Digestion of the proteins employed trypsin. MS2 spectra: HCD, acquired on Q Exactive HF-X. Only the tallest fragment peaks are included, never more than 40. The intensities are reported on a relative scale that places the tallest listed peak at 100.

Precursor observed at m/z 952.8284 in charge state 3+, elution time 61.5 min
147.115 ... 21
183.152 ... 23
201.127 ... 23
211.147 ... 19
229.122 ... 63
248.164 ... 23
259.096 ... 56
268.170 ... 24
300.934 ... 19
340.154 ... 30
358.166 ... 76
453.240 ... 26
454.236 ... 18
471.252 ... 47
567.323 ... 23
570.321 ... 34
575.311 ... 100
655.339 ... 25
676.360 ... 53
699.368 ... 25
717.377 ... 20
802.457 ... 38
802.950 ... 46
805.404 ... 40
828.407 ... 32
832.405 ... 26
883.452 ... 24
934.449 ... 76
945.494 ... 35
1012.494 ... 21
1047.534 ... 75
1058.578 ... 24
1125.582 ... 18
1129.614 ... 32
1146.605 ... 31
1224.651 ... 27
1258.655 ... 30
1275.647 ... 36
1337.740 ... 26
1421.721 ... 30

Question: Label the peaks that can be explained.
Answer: 147.115 y1, 201.127 internal TV, 229.122 internal EV, 248.164 y2, 259.096 b2, 340.154 b3-H2O, 358.166 b3, 453.240 b4-H2O, 471.252 b4, 570.321 b5, 575.311 y5, 655.339 internal PTVVEE, 676.360 y6, 699.368 b6, 805.404 y7, 828.407 b7, 934.449 y8, 1047.534 y9, 1125.582 b10, 1146.605 y10, 1224.651 b11, 1275.647 y11

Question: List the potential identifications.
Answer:
1) EEVLVEEPTVVEEVEVIEETPTETK 90%
Another precursor seems to contribute: APDSLYEAIIDWQQQK (2+, m/z 952.99): 717.377 y5, 832.405 y6, 945.494 y7, 1058.578 y8, 1129.614 y9, 1258.655 y10, 1421.721 y11